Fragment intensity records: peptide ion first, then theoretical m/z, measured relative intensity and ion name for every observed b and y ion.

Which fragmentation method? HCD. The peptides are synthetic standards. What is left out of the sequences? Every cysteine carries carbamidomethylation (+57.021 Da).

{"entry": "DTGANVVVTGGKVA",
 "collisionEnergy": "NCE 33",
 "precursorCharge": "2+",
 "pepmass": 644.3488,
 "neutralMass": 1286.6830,
 "masses": [189.123, 217.082, 274.103, 317.218, 345.140, 374.240, 431.261, 459.183, 532.309, 558.252, 599.825, 631.377, 657.320, 730.446, 829.514, 943.557, 1071.616],
 "heights": [265, 468, 624, 265, 453, 265, 515, 531, 999, 718, 140, 937, 234, 905, 265, 359, 156],
 "ion": ["y2", "b2", "b3", "y3", "b4", "y4", "y5", "b5", "y6", "b6", "b13^2", "y7", "b7", "y8", "y9", "y10", "y12"]}

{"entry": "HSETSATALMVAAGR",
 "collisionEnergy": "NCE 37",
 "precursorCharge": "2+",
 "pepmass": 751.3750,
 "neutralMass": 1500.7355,
 "masses": [175.119, 225.098, 232.140, 303.178, 354.141, 374.215, 455.188, 473.283, 604.324, 717.408, 785.342, 788.445, 889.492, 960.530, 1047.562, 1148.609, 1277.652, 1364.684],
 "heights": [320, 999, 70, 70, 180, 140, 80, 110, 200, 190, 80, 230, 500, 410, 549, 599, 809, 959],
 "ion": ["y1", "b2", "y2", "y3", "b3", "y4", "b4", "y5", "y6", "y7", "b8", "y8", "y9", "y10", "y11", "y12", "y13", "y14"]}

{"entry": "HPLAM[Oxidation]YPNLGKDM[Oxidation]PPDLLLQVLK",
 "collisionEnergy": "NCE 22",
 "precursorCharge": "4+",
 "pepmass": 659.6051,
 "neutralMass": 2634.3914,
 "masses": [147.113, 260.197, 283.641, 357.250, 365.173, 470.721, 487.324, 500.904, 527.263, 566.276, 568.358, 600.408, 603.948, 636.361, 677.335, 679.338, 713.492, 729.339, 750.852, 791.947, 826.576, 848.489, 905.419, 940.435, 954.037, 961.961, 1038.656],
 "heights": [200, 100, 200, 100, 100, 100, 200, 200, 200, 500, 799, 599, 300, 899, 100, 100, 500, 799, 999, 400, 200, 300, 200, 200, 500, 200, 200],
 "ion": ["y1", "y2", "b5^2", "y6^2", "b6^2", "b8^2", "y4", "b13^3", "b9^2", "b5", "y10^2", "y5", "b16^3", "y17^3", "b12^2", "b18^3", "y6", "b6", "b13^2", "y14^2", "y7", "y15^2", "b16^2", "b8", "y17^2", "b17^2", "y9"]}

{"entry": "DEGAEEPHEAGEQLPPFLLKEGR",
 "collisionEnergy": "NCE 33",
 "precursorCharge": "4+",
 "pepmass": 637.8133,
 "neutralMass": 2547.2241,
 "masses": [175.119, 232.140, 245.077, 302.098, 361.183, 373.135, 431.761, 480.287, 489.278, 528.814, 585.356, 602.362, 607.660, 640.011, 715.446, 742.417, 768.725, 777.936, 842.457, 862.515, 959.567, 1056.620, 1169.704],
 "heights": [60, 70, 300, 170, 30, 30, 20, 130, 60, 999, 30, 80, 20, 60, 50, 20, 70, 10, 30, 30, 230, 280, 10],
 "ion": ["y1", "y2", "b2", "b3", "y3", "b4", "y7^2", "y8^2", "y4", "y9^2", "y10^2", "y5", "y16^3", "y17^3", "y6", "y13^2", "y21^3", "y14^2", "y15^2", "y7", "y8", "y9", "y10"]}

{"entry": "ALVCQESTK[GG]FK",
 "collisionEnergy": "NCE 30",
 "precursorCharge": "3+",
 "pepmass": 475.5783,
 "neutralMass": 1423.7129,
 "masses": [147.113, 185.128, 284.197, 294.181, 319.187, 362.703, 444.228, 491.254, 536.319, 571.269, 572.286, 620.803, 637.367, 677.345, 701.329, 724.399, 853.441, 981.500, 1141.531],
 "heights": [220, 999, 190, 490, 30, 20, 90, 100, 460, 749, 180, 230, 589, 30, 70, 889, 589, 509, 110],
 "ion": ["y1", "b2", "b3", "y2", "y4^2", "y5^2", "b4", "y7^2", "y3", "y8^2", "b5", "y9^2", "y4", "y10^2", "b6", "y5", "y6", "y7", "y8"]}

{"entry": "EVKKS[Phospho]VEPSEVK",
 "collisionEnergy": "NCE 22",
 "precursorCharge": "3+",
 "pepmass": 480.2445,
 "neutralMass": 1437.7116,
 "masses": [147.113, 229.118, 246.181, 280.158, 394.213, 440.712, 541.760, 559.309, 597.276, 605.808, 646.810, 652.307, 688.351, 880.418],
 "heights": [120, 40, 649, 230, 40, 350, 50, 999, 430, 310, 100, 50, 80, 30],
 "ion": ["y1", "b2", "y2", "y5^2", "y7^2", "b7^2", "y9^2", "y5", "b10^2", "y10^2", "b11^2", "b5", "y6", "b7"]}

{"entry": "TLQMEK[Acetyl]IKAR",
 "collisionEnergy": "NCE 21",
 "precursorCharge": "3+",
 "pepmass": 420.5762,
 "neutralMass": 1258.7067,
 "masses": [215.139, 246.156, 329.224, 343.198, 374.251, 393.745, 459.266, 487.335, 523.295, 579.837, 657.441, 786.483, 917.524],
 "heights": [170, 20, 20, 60, 20, 40, 310, 20, 999, 90, 20, 30, 10],
 "ion": ["b2", "y2", "y5^2", "b3", "y3", "y6^2", "y7^2", "y4", "y8^2", "y9^2", "y5", "y6", "y7"]}

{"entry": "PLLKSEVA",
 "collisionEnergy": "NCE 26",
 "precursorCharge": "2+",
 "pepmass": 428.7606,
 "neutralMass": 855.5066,
 "masses": [189.123, 211.144, 270.181, 324.228, 334.703, 384.237, 405.198, 452.323, 533.293, 646.377, 668.398, 759.461, 767.466],
 "heights": [170, 519, 20, 140, 180, 629, 30, 80, 220, 999, 390, 529, 300],
 "ion": ["y2", "b2", "b5^2", "b3", "b6^2", "b7^2", "y4", "b4", "y5", "y6", "b6", "y7", "b7"]}

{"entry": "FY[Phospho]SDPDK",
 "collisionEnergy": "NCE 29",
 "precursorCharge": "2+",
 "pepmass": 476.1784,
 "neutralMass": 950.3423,
 "masses": [147.113, 262.140, 359.193, 391.105, 478.137, 561.251, 593.164, 804.281],
 "heights": [879, 210, 999, 559, 130, 220, 529, 280],
 "ion": ["y1", "y2", "y3", "b2", "b3", "y5", "b4", "y6"]}

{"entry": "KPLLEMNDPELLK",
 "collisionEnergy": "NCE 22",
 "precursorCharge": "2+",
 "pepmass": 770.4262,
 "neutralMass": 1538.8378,
 "masses": [147.113, 226.155, 260.197, 339.239, 373.281, 452.323, 581.366, 584.289, 599.376, 640.831, 657.852, 697.373, 706.379, 712.406, 714.403, 826.449, 828.446, 941.476, 959.487, 1088.529, 1167.571, 1201.613, 1280.656, 1314.697, 1393.740, 1411.750],
 "heights": [100, 100, 110, 50, 70, 100, 80, 40, 999, 70, 10, 60, 350, 40, 10, 10, 30, 729, 80, 100, 70, 60, 90, 80, 80, 70],
 "ion": ["y1", "b2", "y2", "b3", "y3", "b4", "b5", "b10^2", "y5", "b11^2", "y11^2", "b12^2", "y12^2", "b6", "y6", "b7", "y7", "b8", "y8", "y9", "b10", "y10", "b11", "y11", "b12", "y12"]}

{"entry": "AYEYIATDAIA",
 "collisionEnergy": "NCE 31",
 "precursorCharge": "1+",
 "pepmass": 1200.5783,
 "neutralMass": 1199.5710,
 "masses": [235.108, 364.150, 527.214, 640.298, 711.335, 812.383, 927.409, 998.447],
 "heights": [500, 999, 649, 270, 140, 50, 90, 100],
 "ion": ["b2", "b3", "b4", "b5", "b6", "b7", "b8", "b9"]}

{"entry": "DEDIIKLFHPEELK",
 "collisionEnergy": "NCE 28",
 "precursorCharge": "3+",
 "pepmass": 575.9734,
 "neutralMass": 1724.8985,
 "masses": [147.113, 245.077, 260.197, 308.171, 360.104, 376.701, 473.188, 506.777, 556.293, 570.824, 615.335, 627.366, 683.908, 733.862, 741.422, 790.404],
 "heights": [166, 500, 500, 250, 583, 83, 166, 83, 333, 500, 749, 666, 333, 583, 999, 83],
 "ion": ["y1", "b2", "y2", "y5^2", "b3", "y6^2", "b4", "y8^2", "b9^2", "y9^2", "y5", "y10^2", "y11^2", "b12^2", "y12^2", "b13^2"]}